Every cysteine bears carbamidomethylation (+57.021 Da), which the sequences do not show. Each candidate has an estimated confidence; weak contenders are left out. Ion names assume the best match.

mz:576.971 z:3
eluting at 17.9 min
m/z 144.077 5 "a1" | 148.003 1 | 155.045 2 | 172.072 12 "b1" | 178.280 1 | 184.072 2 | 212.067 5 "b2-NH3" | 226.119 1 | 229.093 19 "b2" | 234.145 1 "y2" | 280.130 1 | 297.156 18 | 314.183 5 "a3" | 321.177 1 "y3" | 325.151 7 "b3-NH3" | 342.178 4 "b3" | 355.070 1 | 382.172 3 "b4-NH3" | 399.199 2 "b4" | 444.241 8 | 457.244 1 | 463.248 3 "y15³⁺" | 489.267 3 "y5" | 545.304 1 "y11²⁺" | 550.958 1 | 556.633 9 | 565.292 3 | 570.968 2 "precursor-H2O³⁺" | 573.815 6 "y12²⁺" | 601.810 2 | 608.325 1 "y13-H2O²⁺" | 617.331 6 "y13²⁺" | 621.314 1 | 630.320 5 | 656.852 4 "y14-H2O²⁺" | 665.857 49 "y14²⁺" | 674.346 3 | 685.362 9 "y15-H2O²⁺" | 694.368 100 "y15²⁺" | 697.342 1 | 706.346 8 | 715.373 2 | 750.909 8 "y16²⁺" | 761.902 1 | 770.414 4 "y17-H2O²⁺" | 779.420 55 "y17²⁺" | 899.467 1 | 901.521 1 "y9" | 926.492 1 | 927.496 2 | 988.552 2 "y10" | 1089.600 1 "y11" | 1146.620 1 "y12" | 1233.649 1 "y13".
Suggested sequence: [+43.0058]-QGLGPSGTSGARKPASSK, 70%; another sequence or form, 30%
Precursor neutral mass: 1727.891 Da

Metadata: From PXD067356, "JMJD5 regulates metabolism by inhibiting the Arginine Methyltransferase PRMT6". Organisms in this study: Homo sapiens and Mus musculus. Experimental condition: genotype: JMJD5 wild type. The proteins were cleaved with trypsin. Spectra were recorded on Orbitrap Fusion Lumos using HCD fragmentation.